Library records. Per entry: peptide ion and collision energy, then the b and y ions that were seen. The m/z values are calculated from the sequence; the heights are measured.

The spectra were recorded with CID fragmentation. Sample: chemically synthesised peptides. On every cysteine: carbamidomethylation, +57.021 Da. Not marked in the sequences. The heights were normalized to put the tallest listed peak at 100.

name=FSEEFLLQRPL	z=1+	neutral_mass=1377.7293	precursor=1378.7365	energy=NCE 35
493.193 4.1 b4
513.314 2.7 y4
626.398 4.1 y5
640.261 4.1 b5
739.482 6.8 y6
753.345 8.1 b6
866.429 10.8 b7
886.551 70.3 y7
994.488 8.1 b8
1015.594 74.3 y8
1144.636 8.1 y9
1150.589 100.0 b9
1231.668 5.4 y10
1247.642 35.1 b10
END

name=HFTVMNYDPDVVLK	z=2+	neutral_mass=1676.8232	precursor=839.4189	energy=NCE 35
260.197 3.0 y2
285.135 24.0 b2
359.265 5.0 y3
386.182 4.0 b3
458.334 14.0 y4
485.251 5.0 b4
573.361 2.0 y5
616.291 9.0 b5
646.831 2.0 y11 2+
660.290 6.0 b11 2+
670.413 100.0 y6
709.824 3.0 b12 2+
730.334 9.0 b6
770.889 5.0 y13 2+
785.440 17.0 y7
893.397 11.0 b7
948.504 14.0 y8
1008.424 82.0 b8
1062.547 28.0 y9
1105.477 2.0 b9
1193.587 35.0 y10
1220.504 17.0 b10
1292.656 19.0 y11
1319.573 13.0 b11
1393.703 66.0 y12
1418.641 15.0 b12
1531.725 10.0 b13
1540.772 8.0 y13
END

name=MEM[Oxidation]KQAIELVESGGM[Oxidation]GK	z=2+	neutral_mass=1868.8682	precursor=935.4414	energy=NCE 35
408.191 16.7 y4
536.221 16.7 b4
552.245 41.7 y6
664.279 33.3 b5
681.287 75.0 y7
731.849 8.3 b13 2+
735.316 25.0 b6
780.356 58.3 y8
805.400 100.0 y15 2+
848.400 50.0 b7
862.389 8.3 b16 2+
893.440 58.3 y9
977.443 16.7 b8
1022.482 100.0 y10
1090.527 25.0 b9
1135.566 50.0 y11
1189.596 50.0 b10
1206.604 75.0 y12
1318.638 41.7 b11
1334.662 41.7 y13
1405.670 8.3 b12
1462.757 8.3 y14
END

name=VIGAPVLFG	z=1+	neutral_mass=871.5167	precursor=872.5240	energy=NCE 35
336.192 2.0 y3
341.218 2.0 b4
438.271 15.0 b5
532.313 63.0 y5
537.340 32.0 b6
603.350 5.0 y6
650.424 59.0 b7
660.372 15.0 y7
773.456 1.0 y8
797.492 100.0 b8
END

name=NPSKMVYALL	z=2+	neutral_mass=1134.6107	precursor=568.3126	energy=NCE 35
212.103 2.0 b2
245.186 9.0 y2
316.223 3.0 y3
410.705 1.0 b7 2+
427.230 4.0 b4
446.223 22.0 b8 2+
462.765 2.0 y8 2+
479.286 19.0 y4
502.765 100.0 b9 2+
511.291 18.0 y9 2+
558.270 2.0 b5
578.355 3.0 y5
657.339 19.0 b6
709.395 2.0 y6
820.402 9.0 b7
837.490 3.0 y7
891.439 24.0 b8
924.522 4.0 y8
1004.523 8.0 b9
END

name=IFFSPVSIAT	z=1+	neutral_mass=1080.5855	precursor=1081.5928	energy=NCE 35
495.260 2.3 b4
587.340 23.3 y6
592.313 2.3 b5
674.372 11.6 y7
691.381 20.9 b6
778.413 14.0 b7
821.440 7.0 y8
891.497 100.0 b8
962.535 70.9 b9
968.509 3.5 y9
END

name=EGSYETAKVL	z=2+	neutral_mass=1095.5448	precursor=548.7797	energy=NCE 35
187.071 2.4 b2
231.170 38.5 y2
274.103 3.6 b3
359.265 31.3 y3
412.232 7.2 y7 2+
430.302 27.7 y4
433.698 10.8 b8 2+
437.167 7.2 b4
455.748 8.4 y8 2+
483.232 66.3 b9 2+
484.258 34.9 y9 2+
531.350 100.0 y5
566.209 13.3 b5
660.393 32.5 y6
667.257 18.1 b6
738.294 20.5 b7
823.456 10.8 y7
866.389 53.0 b8
910.488 4.8 y8
965.457 44.6 b9
967.509 2.4 y9
END

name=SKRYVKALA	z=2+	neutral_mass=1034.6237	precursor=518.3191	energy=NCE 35
203.139 3.0 y2
274.176 1.0 y3
372.235 1.0 b3
381.735 15.0 b6 2+
402.271 3.0 y4
410.756 1.0 y7 2+
417.253 16.0 b7 2+
473.795 100.0 b8 2+
501.340 14.0 y5
634.367 6.0 b5
762.462 13.0 b6
820.504 2.0 y7
833.499 7.0 b7
END

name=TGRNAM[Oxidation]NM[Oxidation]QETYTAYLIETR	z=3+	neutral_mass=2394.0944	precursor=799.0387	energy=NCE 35
259.650 2.8 y4 2+
276.167 42.3 y2
315.178 4.2 b3
316.192 1.4 y5 2+
397.724 1.4 y6 2+
405.209 52.1 y3
429.220 4.2 b4
454.689 4.2 b8 2+
483.766 2.8 y8 2+
500.258 14.1 b5
518.293 100.0 y4
565.298 5.6 y9 2+
583.240 43.7 b10 2+
615.822 9.9 y10 2+
631.377 66.2 y5
633.764 59.1 b11 2+
647.293 14.1 b6
680.343 4.2 y11 2+
715.295 59.1 b12 2+
744.372 8.5 y12 2+
761.336 22.5 b7
765.819 56.3 b13 2+
794.441 62.0 y6
817.890 4.2 y13 2+
865.478 76.1 y7
874.912 38.0 y14 2+
882.869 54.9 b15 2+
908.371 15.5 b8
939.411 69.0 b16 2+
948.429 7.0 y15 2+
966.525 95.8 y8
983.948 4.2 y16 2+
995.953 59.1 b17 2+
1036.430 5.6 b9
1040.969 2.8 y17 2+
1060.475 36.6 b18 2+
1110.999 4.2 b19 2+
1129.589 31.0 y9
1165.472 5.6 b10
1230.636 25.3 y10
1266.520 2.8 b11
1359.679 5.6 y11
1429.583 2.8 b12
END

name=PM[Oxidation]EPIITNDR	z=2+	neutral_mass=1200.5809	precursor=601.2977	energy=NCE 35
175.119 2.0 y1
245.095 24.0 b2
309.664 13.0 y5 2+
374.138 39.0 b3
404.189 5.0 y3
414.732 4.0 y7 2+
471.191 2.0 b4
505.237 28.0 y4
552.771 6.0 y9 2+
584.275 8.0 b5
618.321 15.0 y5
697.359 12.0 b6
731.405 4.0 y6
798.407 1.0 b7
828.457 100.0 y7
957.500 58.0 y8
1027.476 7.0 b9
1104.535 4.0 y9
END

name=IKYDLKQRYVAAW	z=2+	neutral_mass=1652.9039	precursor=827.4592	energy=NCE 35
276.134 1.0 y2
405.250 1.0 b3
520.277 6.0 b4
523.311 2.0 b8 2+
567.825 2.0 y9 2+
604.843 7.0 b9 2+
609.303 3.0 y5
625.338 8.0 y10 2+
633.361 15.0 b5
654.377 22.0 b10 2+
689.896 33.0 b11 2+
706.870 10.0 y11 2+
725.414 100.0 b12 2+
761.456 11.0 b6
765.404 8.0 y6
770.917 6.0 y12 2+
889.514 2.0 b7
893.463 9.0 y7
1021.558 6.0 y8
1045.615 6.0 b8
1134.642 8.0 y9
1208.679 9.0 b9
1249.669 3.0 y10
1307.747 5.0 b10
1378.784 2.0 b11
1412.732 6.0 y11
END

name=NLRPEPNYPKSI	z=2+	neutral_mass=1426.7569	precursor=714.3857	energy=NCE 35
347.229 2.0 y3
384.235 10.0 b3
411.217 13.0 b7 2+
444.282 22.0 y4
492.749 6.0 b8 2+
522.772 1.0 y9 2+
541.275 5.0 b9 2+
600.822 4.0 y10 2+
605.322 4.0 b10 2+
607.345 4.0 y5
610.331 22.0 b5
648.838 41.0 b11 2+
657.364 2.0 y11 2+
818.441 12.0 y7
821.426 14.0 b7
984.490 100.0 b8
1044.536 6.0 y9
1081.542 1.0 b9
1209.637 4.0 b10
END

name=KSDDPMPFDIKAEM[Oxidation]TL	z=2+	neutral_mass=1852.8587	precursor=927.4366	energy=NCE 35
331.161 6.0 b3
380.185 2.0 y3
446.188 67.0 b4
468.739 1.0 y8 2+
542.273 1.0 y9 2+
543.241 1.0 b5
580.265 2.0 y5
590.800 2.0 y10 2+
656.320 5.0 y11 2+
673.326 3.0 b12 2+
674.281 32.0 b6
704.846 2.0 y12 2+
708.360 15.0 y6
737.848 7.0 b13 2+
762.360 2.0 y13 2+
771.334 2.0 b7
811.365 10.0 b14 2+
821.444 50.0 y7
861.889 16.0 b15 2+
863.389 10.0 y15 2+
918.403 17.0 b8
936.471 5.0 y8
1033.430 56.0 b9
1083.539 2.0 y9
1146.514 21.0 b10
1180.592 41.0 y10
1274.609 15.0 b11
1311.632 3.0 y11
1345.646 16.0 b12
1408.685 100.0 y12
1474.688 9.0 b13
1523.712 7.0 y13
1638.739 2.0 y14
1725.771 2.0 y15
END

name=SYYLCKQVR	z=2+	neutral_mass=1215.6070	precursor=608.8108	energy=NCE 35
175.119 2.0 y1
251.103 15.0 b2
274.187 6.0 y2
345.689 9.0 y5 2+
402.246 31.0 y3
414.166 27.0 b3
483.763 100.0 y7 2+
527.250 5.0 b4
530.341 27.0 y4
565.295 15.0 y8 2+
687.281 3.0 b5
690.372 83.0 y5
803.456 60.0 y6
815.376 1.0 b6
943.434 4.0 b7
966.519 36.0 y7
1042.503 6.0 b8
END